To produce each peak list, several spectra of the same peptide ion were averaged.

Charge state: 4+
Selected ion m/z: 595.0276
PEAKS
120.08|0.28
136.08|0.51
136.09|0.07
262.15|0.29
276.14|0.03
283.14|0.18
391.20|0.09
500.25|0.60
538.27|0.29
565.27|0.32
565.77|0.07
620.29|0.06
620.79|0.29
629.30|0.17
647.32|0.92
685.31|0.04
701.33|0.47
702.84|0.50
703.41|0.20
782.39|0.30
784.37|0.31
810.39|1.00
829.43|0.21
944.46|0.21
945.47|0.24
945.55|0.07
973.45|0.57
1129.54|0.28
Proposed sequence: DRLDFYYFQGQDKYFESR
Reliability: 0.99
Molecular formula: C110H149N27O33
Monoisotopic mass: 2376.0811 Da
Share of listed intensity explained: 92%
Residues the ladder does not order: D1-D4, G10-Q11, F15-E16, S17-R18
Peak identities:
262.15  y2
538.27  y4
701.33  y5
829.43  y6
944.46  y7
1129.54  y9
565.27  y9(2+)
629.30  y10(2+)
702.84  y11(2+)
784.37  y12(2+)
500.25  b4
647.32  b5
810.39  b6
973.45  b7
620.29  y10-H2O(2+)
620.79  y10-NH3(2+)
782.39  a6
945.47  a7
276.14  internal FQ
120.08  Imm-F
136.08  Imm-Y

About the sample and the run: The origin of the sample is Zea mays. The data were collected using CID fragmentation.